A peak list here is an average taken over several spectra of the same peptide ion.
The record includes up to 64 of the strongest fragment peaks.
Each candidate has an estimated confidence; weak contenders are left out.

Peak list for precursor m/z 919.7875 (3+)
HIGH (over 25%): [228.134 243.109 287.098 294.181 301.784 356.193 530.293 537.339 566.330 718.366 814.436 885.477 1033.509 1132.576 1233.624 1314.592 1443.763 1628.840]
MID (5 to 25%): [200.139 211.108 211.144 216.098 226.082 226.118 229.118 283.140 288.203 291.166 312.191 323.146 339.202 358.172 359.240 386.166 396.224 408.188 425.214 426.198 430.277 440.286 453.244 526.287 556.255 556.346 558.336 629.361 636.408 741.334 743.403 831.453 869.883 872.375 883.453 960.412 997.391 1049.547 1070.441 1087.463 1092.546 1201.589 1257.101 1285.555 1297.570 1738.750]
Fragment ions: y2 = 288.203, y3 = 359.240, y4 = 430.277, y5 = 558.336, y6 = 718.366, y7 = 831.453, y9 = 1033.509, y10 = 1132.576, y11 = 1233.624, y13 = 1443.763, y15 = 1628.840, y16 2+ = 883.453, y20 2+ = 1092.546, y22 2+ = 1201.589, b2 = 228.134, b3 = 356.193, b12 = 1314.592, y23-NH3 2+ = 1257.101, b2-NH3 = 211.108, b4-H2O = 425.214, b4-NH3 = 426.198, b5-H2O = 556.255, b12-NH3 = 1297.570, a2 = 200.139, int PL = 211.144, int QS = 216.098, int QP = 226.118, int NQ = 243.109, int GQP = 283.140, int PLT-H2O = 294.181, int PLT = 312.191, int HGQ = 323.146, int QPL = 339.202, int GQPL = 396.224, int PLTVD = 526.287
Match: LNQSMSSMLHGQPLTVDSLC(cam)QAALR
ID confidence: 0.99
Mods: carbamidomethylation on C20; Elemental formula: C114H193N35O38S3; Calculated monoisotopic mass: 2756.3408 Da; Intensity explained: 55%; Source protein: DNA-binding transcriptional repressor Mlc (mlc, P50456); Position in protein: 282-306; Taxon: Escherichia coli

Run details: The material is from Escherichia coli. Fragmentation mode: HCD.